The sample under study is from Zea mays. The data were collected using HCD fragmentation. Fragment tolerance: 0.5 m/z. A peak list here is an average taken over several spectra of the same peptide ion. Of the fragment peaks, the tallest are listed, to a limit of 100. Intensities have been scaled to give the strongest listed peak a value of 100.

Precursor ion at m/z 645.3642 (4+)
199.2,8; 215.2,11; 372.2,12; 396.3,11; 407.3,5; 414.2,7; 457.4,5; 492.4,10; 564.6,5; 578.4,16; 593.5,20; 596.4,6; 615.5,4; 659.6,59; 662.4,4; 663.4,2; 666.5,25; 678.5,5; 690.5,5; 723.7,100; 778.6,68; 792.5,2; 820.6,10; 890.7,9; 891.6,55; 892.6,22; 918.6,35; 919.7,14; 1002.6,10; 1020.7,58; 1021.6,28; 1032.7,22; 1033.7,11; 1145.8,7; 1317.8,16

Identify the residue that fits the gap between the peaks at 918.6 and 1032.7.
Difference 114.1, in line with asparagine (N) (residue mass 114.0).

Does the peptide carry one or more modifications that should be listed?
No, nothing to report.

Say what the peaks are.
407.3 -> y3+, 492.4 -> b4+, 578.4 -> y5+, 659.6 -> b12++, 678.5 -> a6+, 723.7 -> b13++, 778.6 -> y7+, 890.7 -> a8+, 891.6 -> y8+, 892.6 -> y8+ 13C, 918.6 -> b8+, 919.7 -> b8+ 13C, 1002.6 -> y9-H2O+, 1020.7 -> y9+, 1021.6 -> y9+ 13C, 1032.7 -> b9+, 1033.7 -> b9+ 13C, 1145.8 -> b10+, 1317.8 -> b12+

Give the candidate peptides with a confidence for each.
TRPHTLLVNLGDQIEIISNGIFK
How sure: 99%

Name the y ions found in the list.
y3, y5, y7, y8 and y9.